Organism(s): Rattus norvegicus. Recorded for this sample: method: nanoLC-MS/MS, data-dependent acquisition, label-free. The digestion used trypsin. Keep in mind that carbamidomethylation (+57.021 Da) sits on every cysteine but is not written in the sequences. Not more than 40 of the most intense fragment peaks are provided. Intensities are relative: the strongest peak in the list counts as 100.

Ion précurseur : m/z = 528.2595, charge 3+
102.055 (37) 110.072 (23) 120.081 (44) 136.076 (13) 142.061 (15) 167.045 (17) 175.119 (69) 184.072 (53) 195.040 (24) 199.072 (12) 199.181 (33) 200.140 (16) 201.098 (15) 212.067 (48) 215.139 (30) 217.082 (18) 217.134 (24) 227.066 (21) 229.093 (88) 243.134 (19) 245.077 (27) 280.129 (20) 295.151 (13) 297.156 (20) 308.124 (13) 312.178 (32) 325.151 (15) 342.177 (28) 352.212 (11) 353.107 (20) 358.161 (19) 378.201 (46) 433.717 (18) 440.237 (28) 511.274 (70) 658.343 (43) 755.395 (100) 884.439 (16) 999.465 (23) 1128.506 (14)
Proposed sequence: NNLLEDEPFAQHR
Estimated confidence: confident
Other contenders: none
Molecular formula: C68H103N21O23
Stretches of unproven order: none
Fragment assignments: 102.055 imm E | 110.072 imm H | 120.081 imm F | 175.119 y1 | 201.098 a2 | 212.067 b2-NH3 | 215.139 int(LE-CO) | 217.082 int(ED-CO) | 227.066 int(ED-H2O) | 229.093 b2 | 243.134 int(LE) | 245.077 int(ED) | 295.151 y2-NH3 | 312.178 y2 | 325.151 b3-NH3 | 342.177 b3 | 358.161 int(LED) | 378.201 y6(2+) | 433.717 y7-H2O(2+) | 440.237 y3 | 511.274 y4 | 658.343 y5 | 755.395 y6 | 884.439 y7 | 999.465 y8 | 1128.506 y9